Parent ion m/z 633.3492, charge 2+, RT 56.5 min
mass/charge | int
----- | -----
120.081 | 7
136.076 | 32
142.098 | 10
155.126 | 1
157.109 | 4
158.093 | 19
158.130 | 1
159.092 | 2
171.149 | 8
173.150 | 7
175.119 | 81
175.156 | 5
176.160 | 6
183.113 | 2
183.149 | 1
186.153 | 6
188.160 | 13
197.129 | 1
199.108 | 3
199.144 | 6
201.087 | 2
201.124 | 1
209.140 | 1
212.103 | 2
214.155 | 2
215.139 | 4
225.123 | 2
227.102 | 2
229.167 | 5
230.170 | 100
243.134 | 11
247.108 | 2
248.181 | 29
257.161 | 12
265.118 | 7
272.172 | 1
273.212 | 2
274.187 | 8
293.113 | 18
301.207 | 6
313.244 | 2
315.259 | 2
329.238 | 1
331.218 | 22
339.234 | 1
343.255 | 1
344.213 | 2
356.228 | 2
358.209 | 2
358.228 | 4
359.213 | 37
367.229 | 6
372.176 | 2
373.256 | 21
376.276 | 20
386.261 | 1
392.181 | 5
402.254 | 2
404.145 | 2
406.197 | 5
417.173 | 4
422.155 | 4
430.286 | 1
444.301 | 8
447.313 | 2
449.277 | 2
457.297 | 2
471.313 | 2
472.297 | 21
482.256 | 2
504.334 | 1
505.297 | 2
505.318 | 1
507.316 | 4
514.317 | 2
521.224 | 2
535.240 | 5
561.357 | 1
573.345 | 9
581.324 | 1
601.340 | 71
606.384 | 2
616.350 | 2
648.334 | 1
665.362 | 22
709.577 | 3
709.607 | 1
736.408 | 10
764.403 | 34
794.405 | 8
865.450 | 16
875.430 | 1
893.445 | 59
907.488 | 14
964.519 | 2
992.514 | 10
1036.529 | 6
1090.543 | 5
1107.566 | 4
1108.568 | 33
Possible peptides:
* (tmt)-EIEYEVVR, 99%
Molecular formula: C54[13C]4H93N12[15N]O18; Mass error: -2.2 ppm; Bonds covered: 7 of 7
Peak annotations: Y immonium 136.076, y1-H2O 157.109, y1-NH3 158.093, internal VV-CO 171.149, y1 175.119, internal VV 199.144, internal IE-CO 215.139, internal IE-H2O 225.123, cleaved tag 230.170, internal IE 243.134, y2-NH3 257.161, internal EY-CO 265.118, y2 274.187, internal EY 293.113, a1 331.218, y3-NH3 356.228, b1 359.213, y3 373.256, internal YEV 392.181, internal EYE-H2O 404.145, internal IEY 406.197, internal EYE 422.155, a2 444.301, b2 472.297, internal EYEV 521.224, internal IEYE 535.240, a3 573.345, b3 601.340, y5-NH3 648.334, y5 665.362, a4 736.408, b4 764.403, y6 794.405, a5 865.450, b5-H2O 875.430, b5 893.445, y7 907.488, a6 964.519, b6 992.514

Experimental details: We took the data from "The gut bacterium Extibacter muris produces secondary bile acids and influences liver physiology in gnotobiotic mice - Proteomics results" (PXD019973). Sampled organism(s): Mus musculus. Conditions of this sample: material: liver. The proteins had been digested by trypsin. Acquisition was done on Q Exactive HF.